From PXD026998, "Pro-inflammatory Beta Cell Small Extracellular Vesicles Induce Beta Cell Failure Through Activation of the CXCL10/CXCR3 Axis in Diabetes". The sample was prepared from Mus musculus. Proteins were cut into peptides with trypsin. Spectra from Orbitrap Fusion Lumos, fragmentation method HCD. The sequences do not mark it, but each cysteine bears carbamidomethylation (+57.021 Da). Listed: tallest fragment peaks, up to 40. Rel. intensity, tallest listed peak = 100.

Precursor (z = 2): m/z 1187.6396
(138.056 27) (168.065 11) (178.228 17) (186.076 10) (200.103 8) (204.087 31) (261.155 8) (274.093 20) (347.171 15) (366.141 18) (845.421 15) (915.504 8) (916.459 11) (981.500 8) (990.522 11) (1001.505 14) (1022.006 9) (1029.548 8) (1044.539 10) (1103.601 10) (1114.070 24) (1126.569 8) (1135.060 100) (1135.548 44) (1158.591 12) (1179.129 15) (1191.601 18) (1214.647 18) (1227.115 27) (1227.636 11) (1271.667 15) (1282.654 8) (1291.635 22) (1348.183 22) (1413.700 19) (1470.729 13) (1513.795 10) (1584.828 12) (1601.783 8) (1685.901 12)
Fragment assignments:
261.155	y2
845.421	y8
916.459	y9
1029.548	y10
1158.591	y11
1271.667	y12
1513.795	y14
1584.828	y15
1685.901	y16
981.500	y18++
990.522	b9
1103.601	b10
1179.129	parent-NH3++
Sequences that fit:
* AVLEYLTAEILELAGNAARDNK [very high, 99%]
Chemical formula: C104H172N28O35; Monoisotopic mass: 2373.2540 Da; Backbone bonds with an ion: 11 of 21; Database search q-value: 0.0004; Precursor neutral mass: 2373.265 Da; Order taken from the database: A1-E4, Y5-L6, G15-D20, N21-K22